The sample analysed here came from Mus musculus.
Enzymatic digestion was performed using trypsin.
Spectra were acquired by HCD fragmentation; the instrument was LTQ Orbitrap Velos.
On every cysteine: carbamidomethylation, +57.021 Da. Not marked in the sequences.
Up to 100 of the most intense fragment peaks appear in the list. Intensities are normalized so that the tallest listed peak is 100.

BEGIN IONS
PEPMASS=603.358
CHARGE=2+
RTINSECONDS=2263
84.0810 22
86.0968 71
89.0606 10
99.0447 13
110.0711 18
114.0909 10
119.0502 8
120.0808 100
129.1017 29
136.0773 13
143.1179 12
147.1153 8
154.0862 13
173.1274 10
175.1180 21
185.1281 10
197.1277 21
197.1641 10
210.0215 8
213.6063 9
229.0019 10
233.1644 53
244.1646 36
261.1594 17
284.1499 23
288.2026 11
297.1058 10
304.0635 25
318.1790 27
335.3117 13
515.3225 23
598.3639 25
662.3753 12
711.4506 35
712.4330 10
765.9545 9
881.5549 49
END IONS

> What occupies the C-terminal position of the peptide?
Residue: arginine (R).

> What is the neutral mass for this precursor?
With 1.00728 as the proton mass, (m/z − 1.00728) × 2 = 1204.701 Da.

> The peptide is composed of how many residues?
Peptide length = 11 residues.

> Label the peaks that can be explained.
175.1180: y1 +R
288.2026: y2 +I
515.3225: y5 +GVA
662.3753: y6 +M[Oxidation]
261.1594: b2 +FL
318.1790: b3 +G
598.3639: y6-CH4SO
711.4506: y7-CH4SO
881.5549: y9-CH4SO
233.1644: a2
185.1281: AI internal
86.0968: immonium L/I
120.0808: immonium F

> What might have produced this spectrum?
{"FLGILM[Oxidation]GVAIR": "99%"}

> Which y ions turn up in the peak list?
y1, y2, y5 and y6.

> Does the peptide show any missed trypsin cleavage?
The peptide contains none.

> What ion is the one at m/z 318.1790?
m/z 318.1790 represents b3, namely the first 3 residues (FLG), charge 1+.